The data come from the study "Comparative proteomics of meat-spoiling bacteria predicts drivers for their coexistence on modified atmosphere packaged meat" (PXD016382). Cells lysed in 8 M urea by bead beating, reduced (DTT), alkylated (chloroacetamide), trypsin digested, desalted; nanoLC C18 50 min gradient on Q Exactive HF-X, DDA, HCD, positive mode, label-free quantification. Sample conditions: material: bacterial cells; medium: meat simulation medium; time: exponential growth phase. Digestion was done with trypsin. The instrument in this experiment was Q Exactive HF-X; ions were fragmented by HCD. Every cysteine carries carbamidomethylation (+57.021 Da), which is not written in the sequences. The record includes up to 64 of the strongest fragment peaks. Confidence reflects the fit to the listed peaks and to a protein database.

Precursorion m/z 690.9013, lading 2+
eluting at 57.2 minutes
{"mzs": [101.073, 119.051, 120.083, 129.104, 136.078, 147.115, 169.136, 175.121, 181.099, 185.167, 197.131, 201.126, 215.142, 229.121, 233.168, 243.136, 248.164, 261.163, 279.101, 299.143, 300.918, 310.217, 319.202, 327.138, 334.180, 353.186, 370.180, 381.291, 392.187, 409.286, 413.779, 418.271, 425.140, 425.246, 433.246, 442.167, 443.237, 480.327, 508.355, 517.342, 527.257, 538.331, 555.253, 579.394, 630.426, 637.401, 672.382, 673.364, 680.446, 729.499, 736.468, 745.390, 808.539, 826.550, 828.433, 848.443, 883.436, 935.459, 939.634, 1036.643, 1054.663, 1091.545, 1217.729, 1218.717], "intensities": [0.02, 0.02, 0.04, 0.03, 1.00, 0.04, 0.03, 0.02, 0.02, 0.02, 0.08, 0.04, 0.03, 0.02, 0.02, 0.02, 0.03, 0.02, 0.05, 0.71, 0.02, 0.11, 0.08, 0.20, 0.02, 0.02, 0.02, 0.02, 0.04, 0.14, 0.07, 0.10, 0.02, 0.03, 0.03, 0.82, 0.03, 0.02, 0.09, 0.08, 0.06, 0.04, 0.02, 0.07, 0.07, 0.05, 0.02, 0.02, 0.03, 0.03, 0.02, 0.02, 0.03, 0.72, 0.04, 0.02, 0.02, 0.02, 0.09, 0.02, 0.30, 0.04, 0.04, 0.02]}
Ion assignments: {"y1 +K": 147.115, "y2 +T": 248.164, "y3 +A": 319.202, "y4 +V": 418.271, "y5 +V": 517.342, "y6 +I": 630.426, "y7 +V": 729.499, "y8 +P": 826.550, "y8 2+": 413.779, "y9 +L": 939.634, "y10 +D": 1054.663, "y11 +Y": 1217.729, "b2 +YY": 327.138, "b3 +D": 442.167, "b4 +L": 555.253, "y1-H2O": 129.104, "y8-H2O": 808.539, "a2": 299.143, "a4": 527.257, "internal PV-CO": 169.136, "internal PV": 197.131, "internal DL-CO": 201.126, "internal DL": 229.121, "internal YD": 279.101, "internal LPV": 310.217, "internal YDL": 392.187, "internal PVIV": 409.286, "internal DLPV": 425.246, "internal PVIVV": 508.355, "internal PVIVVA": 579.394, "immonium Y": 136.078}
Assignment: YYDLPVIVVATK
How sure: 0.99
Modifications: none | Chemical formula: C67H105N13O18 | Calculated monoisotopic mass: 1379.7701 Da | Precursor mass error: +13.0 ppm | Cleavages seen: 11 of 11 | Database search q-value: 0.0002 | Order not fixed by the main ion series: none